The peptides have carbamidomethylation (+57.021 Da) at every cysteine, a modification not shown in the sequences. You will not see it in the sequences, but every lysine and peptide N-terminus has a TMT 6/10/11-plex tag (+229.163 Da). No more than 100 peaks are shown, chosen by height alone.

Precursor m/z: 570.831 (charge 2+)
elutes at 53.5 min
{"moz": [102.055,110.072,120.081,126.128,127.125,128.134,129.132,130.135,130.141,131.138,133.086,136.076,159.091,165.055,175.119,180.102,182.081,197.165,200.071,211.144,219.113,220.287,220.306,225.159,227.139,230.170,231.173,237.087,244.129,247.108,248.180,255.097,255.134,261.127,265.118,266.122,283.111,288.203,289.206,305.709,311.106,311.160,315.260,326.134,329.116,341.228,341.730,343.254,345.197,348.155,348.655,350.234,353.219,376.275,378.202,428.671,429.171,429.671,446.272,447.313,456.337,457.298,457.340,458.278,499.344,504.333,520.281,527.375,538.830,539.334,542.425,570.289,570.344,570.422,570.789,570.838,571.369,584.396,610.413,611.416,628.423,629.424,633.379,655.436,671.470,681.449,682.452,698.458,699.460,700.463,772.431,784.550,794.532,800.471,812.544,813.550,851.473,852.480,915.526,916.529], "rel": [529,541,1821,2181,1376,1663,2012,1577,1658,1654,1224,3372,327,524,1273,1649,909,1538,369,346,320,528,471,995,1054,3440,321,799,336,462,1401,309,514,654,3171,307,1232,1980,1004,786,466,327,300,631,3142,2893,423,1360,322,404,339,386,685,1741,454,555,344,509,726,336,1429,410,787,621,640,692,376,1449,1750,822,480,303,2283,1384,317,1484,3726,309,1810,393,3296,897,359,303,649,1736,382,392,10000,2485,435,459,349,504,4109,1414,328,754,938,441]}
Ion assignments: 182.081 [y_1]; 329.116 [y_2]; 343.254 [b_1]; 456.337 [b_2]; 527.375 [b_3]; 628.423 [b_4]; 699.460 [b_5]; 812.544 [b_6]; 265.118 [y_2-CH4SO]; 311.106 [y_2-H2O]; 378.202 [y_3-CH4SO]; 610.413 [b_4-H2O]; 681.449 [b_5-H2O]; 794.532 [b_6-H2O]; 315.260 [a_1]; 671.470 [a_5]; 784.550 [a_6]; 538.830 [parent-CH4SO^2+]; 244.129 [int. ATA]; 136.076 [immonium Y]; 230.170 [whole tag]; 126.128 [reporter]; 127.125 [reporter]; 128.134 [reporter]; 129.132 [reporter]; 130.135 [reporter]; 130.141 [reporter]; 131.138 [reporter]; 231.173 [whole tag 13C]; 266.122 [y_2-CH4SO 13C]; 457.340 [b_2 13C]; 539.334 [parent-CH4SO^2+ 13C]; 611.416 [b_4-H2O 13C]; 629.424 [b_4 13C]; 682.452 [b_5-H2O 13C]; 700.463 [b_5 13C]; 813.550 [b_6 13C]
Likeliest peptide: LLATALM(ox)Y (confidence 0.99)
Modifications: oxidation on M7; Molecular formula: C50[13C]4H90N9[15N]O14S; Calculated monoisotopic mass: 1139.6463 Da; Share of listed intensity explained: 56%; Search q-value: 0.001; Source protein: Phosphoesterase (DQK91_03135, A0A6P1ZMM7); Termini: one end was not made by the enzyme; Order taken from the database: none

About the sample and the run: Derived from Oceanidesulfovibrio marinus. Sample conditions: run type: fraction series; strain: CS1; material: cells. The digesting enzyme was trypsin. Mass spectrometer Q Exactive Plus, fragmentation HCD.